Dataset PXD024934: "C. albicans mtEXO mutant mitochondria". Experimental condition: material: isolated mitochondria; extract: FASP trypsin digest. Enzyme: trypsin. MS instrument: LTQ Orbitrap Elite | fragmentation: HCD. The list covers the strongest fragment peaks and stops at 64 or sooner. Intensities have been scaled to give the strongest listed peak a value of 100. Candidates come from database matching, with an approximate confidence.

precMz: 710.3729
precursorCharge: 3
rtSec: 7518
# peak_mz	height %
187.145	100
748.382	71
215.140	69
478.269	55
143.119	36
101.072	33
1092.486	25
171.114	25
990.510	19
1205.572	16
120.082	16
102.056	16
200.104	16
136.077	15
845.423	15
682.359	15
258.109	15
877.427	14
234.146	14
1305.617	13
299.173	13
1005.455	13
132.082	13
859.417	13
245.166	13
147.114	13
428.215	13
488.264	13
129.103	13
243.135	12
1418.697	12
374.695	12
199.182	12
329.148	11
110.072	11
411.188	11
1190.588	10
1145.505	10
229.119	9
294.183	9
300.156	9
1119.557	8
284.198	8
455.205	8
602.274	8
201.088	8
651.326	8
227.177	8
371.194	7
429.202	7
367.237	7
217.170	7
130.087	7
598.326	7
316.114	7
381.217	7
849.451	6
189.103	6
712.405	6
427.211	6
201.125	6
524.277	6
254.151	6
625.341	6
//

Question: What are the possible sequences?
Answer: VAQELGILDAELEPYGHFK
Conf.: 0.99

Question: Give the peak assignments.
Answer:
imm. Q	101.07
imm. E	102.06
imm. H	110.07
imm. F	120.08
y1-H2O	129.10
y1-NH3	130.09
imm. Y	136.08
a2	143.12
y1	147.11
b2	171.11
internal-LGI	284.20
y2	294.18
b3	299.17
internal-ELG	300.16
internal-DAE	316.11
internal-AQE	329.15
internal-QEL	371.19
y6 2+	374.70
b4-NH3	411.19
b4	428.22
internal-LDAE	429.20
internal-PYGH	455.21
y4	488.26
b5-NH3	524.28
b6	598.33
internal-PYGHF	602.27
y5	651.33
y6	748.38
y7-H2O	859.42
y7	877.43
y8	990.51
y9	1119.56
y10	1190.59
y11	1305.62
y12	1418.70

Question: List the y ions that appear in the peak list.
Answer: y1, y2, y4, y5, y6, y7, y8, y9, y10, y11 and y12.

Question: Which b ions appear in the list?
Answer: b2, b3, b4 and b6.

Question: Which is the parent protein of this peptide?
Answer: Mis12p (MIS12, A0A1D8PRL4), residues 404 to 422.

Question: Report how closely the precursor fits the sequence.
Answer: Using the theoretical m/z of 710.3686, one obtains an error of +6.0 ppm.